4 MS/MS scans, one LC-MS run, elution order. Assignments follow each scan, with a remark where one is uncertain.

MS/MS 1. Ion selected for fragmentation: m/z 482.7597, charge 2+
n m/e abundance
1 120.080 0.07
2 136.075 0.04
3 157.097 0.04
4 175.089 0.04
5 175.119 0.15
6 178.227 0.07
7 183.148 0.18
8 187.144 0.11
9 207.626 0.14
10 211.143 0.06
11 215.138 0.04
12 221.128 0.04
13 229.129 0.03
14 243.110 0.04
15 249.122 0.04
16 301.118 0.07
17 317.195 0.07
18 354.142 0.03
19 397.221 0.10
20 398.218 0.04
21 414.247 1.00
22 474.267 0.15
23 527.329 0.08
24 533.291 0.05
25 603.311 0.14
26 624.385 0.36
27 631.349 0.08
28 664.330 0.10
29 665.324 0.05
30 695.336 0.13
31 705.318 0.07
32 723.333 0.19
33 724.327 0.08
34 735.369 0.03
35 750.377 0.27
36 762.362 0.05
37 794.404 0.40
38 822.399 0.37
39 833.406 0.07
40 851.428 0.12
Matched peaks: y6 750.377 | y1 175.119 | y4 474.267 | y5 603.311 | y7 851.428 | a2 187.144 | F immonium 120.080 | b2 215.138
Proposed sequence: LTFEGIER (confidence 0.90)

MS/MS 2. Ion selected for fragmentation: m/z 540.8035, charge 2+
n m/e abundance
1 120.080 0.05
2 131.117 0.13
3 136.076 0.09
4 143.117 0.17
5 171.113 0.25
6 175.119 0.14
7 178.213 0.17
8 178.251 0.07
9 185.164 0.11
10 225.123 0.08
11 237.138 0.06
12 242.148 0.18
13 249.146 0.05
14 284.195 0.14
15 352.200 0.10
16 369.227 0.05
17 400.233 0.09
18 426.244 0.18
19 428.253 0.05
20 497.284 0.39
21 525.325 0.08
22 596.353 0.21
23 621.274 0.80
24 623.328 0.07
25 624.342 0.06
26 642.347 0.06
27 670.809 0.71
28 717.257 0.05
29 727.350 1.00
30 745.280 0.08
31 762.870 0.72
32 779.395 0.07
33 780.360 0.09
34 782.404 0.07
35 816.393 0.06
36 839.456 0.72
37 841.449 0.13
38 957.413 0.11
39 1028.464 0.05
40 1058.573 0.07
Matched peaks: y8 839.456 | y6 596.353 | b2 242.148 | y4 426.244 | y1 175.119 | y3-NH3 352.200 | b2-NH3 225.123 | y5 525.325 | y3 369.227
Proposed sequence: LQGWAVGPPR (confidence 0.95)

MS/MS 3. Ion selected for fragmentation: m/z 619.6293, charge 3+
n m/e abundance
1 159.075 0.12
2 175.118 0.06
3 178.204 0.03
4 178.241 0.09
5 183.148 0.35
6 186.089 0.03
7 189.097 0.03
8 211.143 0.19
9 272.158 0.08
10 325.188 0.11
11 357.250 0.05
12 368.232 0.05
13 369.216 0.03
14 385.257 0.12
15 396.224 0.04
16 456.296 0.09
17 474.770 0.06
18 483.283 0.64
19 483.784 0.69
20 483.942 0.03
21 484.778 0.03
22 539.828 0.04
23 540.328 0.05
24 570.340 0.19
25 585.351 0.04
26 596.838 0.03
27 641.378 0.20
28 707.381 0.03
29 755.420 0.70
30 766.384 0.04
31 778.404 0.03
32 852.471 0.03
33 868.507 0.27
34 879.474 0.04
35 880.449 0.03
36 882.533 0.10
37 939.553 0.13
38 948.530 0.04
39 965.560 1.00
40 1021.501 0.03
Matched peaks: no assignments
Proposed sequence: not identified

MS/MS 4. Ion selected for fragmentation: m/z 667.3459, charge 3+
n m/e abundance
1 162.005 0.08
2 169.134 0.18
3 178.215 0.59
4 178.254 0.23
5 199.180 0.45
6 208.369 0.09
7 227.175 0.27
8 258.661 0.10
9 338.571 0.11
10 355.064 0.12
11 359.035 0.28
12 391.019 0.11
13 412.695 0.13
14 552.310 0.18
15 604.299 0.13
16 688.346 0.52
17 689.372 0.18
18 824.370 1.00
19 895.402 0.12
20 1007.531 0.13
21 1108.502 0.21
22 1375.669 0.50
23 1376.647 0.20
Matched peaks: y7 824.370 | y13²⁺ 688.346 | y13 1375.669 | a2 199.180 | b2 227.175 | y10 1108.502 | int. PGINAV 552.310
Proposed sequence: LLSDPVPGINAVPHDDNAR (confidence 0.60)

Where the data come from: In terms of species, the sample is from Pyropia haitanensis. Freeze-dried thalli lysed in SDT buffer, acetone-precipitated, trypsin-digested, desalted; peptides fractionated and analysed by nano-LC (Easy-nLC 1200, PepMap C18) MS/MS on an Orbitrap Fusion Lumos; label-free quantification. Experimental condition: material: thalli; treatment: desiccation to 5% relative water content. Proteolytic enzyme: trypsin. Measured on Orbitrap Fusion Lumos (HCD).